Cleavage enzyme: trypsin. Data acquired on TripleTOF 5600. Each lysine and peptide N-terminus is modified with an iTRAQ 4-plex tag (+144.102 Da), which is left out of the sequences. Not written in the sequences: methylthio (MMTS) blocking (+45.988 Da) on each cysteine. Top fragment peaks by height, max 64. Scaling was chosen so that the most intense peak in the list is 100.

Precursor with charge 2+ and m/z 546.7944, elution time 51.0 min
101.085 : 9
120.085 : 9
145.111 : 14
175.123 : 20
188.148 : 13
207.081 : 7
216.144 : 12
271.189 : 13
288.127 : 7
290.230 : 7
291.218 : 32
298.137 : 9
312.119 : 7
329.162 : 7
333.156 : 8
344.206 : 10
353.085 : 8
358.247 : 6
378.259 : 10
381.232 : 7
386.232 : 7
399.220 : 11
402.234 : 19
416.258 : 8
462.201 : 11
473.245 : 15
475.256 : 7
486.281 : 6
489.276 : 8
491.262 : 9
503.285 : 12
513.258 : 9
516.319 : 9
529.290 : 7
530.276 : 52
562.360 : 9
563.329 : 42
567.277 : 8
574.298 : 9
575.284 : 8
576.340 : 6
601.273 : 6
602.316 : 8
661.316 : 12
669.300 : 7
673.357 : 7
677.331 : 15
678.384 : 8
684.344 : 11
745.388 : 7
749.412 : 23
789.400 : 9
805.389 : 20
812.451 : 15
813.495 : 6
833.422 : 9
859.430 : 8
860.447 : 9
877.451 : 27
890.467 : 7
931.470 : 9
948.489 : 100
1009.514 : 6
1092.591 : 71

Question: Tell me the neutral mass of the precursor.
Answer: Evaluating 2 × (m/z − 1.00728) gives 1091.574 Da.

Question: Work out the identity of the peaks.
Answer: 416.258 is y3; 563.329 is y4; 877.451 is y7; 216.144 is b1; 344.206 is b2; 530.276 is b4; 677.331 is b5; 805.389 is b6; 661.316 is y5-NH3; 859.430 is y7-H2O; 188.148 is a1; 1092.591 is precursor

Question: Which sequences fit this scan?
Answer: AQADFQIR (high)

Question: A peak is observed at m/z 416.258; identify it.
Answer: m/z 416.258: y3, the last 3 residues (QIR), charge 1+.

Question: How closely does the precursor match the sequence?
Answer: The calculated value is m/z 546.7995, and the resulting error is -9.4 ppm.

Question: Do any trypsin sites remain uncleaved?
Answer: No missed cleavages.

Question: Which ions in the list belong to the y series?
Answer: y3, y4 and y7.